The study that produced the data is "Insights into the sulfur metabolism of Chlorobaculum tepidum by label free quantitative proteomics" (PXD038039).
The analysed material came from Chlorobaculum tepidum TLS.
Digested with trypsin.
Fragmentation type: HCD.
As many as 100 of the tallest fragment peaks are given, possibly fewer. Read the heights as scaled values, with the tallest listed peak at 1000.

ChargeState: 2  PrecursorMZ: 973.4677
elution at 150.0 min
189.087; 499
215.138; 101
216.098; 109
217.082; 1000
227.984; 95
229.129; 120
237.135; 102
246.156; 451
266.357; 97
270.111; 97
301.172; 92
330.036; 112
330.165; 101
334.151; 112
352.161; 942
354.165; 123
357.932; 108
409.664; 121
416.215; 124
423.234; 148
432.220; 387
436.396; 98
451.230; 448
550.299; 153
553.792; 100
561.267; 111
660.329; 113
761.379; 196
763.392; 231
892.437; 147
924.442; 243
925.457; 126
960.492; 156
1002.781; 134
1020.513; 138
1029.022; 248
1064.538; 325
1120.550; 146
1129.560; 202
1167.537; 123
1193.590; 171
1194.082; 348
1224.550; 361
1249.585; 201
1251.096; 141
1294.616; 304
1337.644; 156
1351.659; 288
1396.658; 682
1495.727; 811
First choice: VDHVVFEEVESLSETAR
Posterior probability: 0.90
PTMs: none
Molecular formula: C84H132N22O31
Theoretical neutral mass: 1944.9429 Da
Intensity explained: 39%
Bonds covered: 8 of 16
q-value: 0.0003
Protein match: Deoxyuridine 5'-triphosphate nucleotidohydrolase (dut, O68992)
Matched peaks: y2-NH3 229.13 | y2 246.16 | internal ESL 330.17 | b3-H2O 334.15 | b3 352.16 | a4 423.23 | b4 451.23 | b5 550.30 | y7 763.39 | y8 892.44 | y10 1120.55 | y11 1249.59 | y12 1396.66 | y13 1495.73